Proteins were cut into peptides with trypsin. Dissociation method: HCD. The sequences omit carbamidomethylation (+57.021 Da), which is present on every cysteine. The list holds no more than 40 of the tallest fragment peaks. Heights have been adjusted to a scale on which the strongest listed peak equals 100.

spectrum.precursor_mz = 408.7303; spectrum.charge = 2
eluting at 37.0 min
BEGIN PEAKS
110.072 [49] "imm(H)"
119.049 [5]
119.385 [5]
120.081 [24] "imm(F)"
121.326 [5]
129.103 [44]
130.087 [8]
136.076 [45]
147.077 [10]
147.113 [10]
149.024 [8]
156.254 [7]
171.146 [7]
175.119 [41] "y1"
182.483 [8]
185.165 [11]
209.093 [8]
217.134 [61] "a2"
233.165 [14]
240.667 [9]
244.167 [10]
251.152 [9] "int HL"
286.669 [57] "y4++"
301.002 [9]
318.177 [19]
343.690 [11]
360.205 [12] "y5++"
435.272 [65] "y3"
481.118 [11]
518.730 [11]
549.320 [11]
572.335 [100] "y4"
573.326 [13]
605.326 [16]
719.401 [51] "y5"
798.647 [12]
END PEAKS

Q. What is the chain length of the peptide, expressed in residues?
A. 6 residues.

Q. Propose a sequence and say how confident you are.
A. PFHLFR
Probability: 90%

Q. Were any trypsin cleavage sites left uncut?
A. Zero missed sites.

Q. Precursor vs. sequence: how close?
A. Against the calculated m/z of 408.7294, the error is +2.2 ppm.

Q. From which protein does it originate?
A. TBC1 domain family member 23 (TBC1D23, Q9NUY8), residues 167 to 172.

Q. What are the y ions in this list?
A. y1, y3, y4 and y5.